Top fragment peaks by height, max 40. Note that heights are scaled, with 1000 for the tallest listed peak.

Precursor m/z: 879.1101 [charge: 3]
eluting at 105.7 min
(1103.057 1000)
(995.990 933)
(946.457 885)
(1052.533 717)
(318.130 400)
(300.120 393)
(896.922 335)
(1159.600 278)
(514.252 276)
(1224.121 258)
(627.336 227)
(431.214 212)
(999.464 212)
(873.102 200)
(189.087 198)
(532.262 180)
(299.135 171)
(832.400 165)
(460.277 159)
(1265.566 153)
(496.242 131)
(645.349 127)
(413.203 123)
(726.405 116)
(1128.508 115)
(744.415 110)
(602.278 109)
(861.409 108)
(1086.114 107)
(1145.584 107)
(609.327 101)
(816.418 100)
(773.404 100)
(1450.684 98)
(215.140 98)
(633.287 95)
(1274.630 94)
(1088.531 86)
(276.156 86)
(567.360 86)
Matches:
  TSELTLVVENVGKHESYSSDALEK (prob. 99%)
Mods: none | Elemental formula: C113H183N29O43 | Precursor error: +2.3 ppm | Bonds covered: 14 of 23 | Source protein: DNA-binding protein modulo (mod, P13469) | Location: 337-360 | Order not fixed by the main ion series: T1-S2, N10-V11, G12-K13, S16-D20, A21-L22, E23-K24
Ions assigned:
m/z 276.156: y2 +EK
m/z 460.277: y4 +AL
m/z 999.464: y9
m/z 1128.508: y10 +E
m/z 1265.566: y11 +H
m/z 633.287: y11(2+)
m/z 1450.684: y13 +GK
m/z 832.400: y15(2+) +NV
m/z 896.922: y16(2+) +E
m/z 946.457: y17(2+) +V
m/z 995.990: y18(2+) +V
m/z 1052.533: y19(2+) +L
m/z 1103.057: y20(2+) +T
m/z 1159.600: y21(2+) +L
m/z 773.404: y21(3+)
m/z 1224.121: y22(2+) +E
m/z 816.418: y22(3+)
m/z 189.087: b2 +TS
m/z 318.130: b3 +E
m/z 431.214: b4 +L
m/z 532.262: b5 +T
m/z 645.349: b6 +L
m/z 744.415: b7 +V
m/z 1088.531: b20(2+)
m/z 300.120: b3-H2O
m/z 413.203: b4-H2O
m/z 514.252: b5-H2O
m/z 627.336: b6-H2O
m/z 726.405: b7-H2O
m/z 873.102: prec-H2O(3+)
m/z 215.140: int(LT)

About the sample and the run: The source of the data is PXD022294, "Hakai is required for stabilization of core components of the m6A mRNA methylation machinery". The sample originates from Drosophila melanogaster. Conditions of this sample: strain: S2R+; material: cells; silac mix: Hakai knockdown (heavy) vs lacZ control knockdown (light), forward. The sample was digested using trypsin. Peptides were fragmented with HCD and the spectra were recorded on Q Exactive Plus.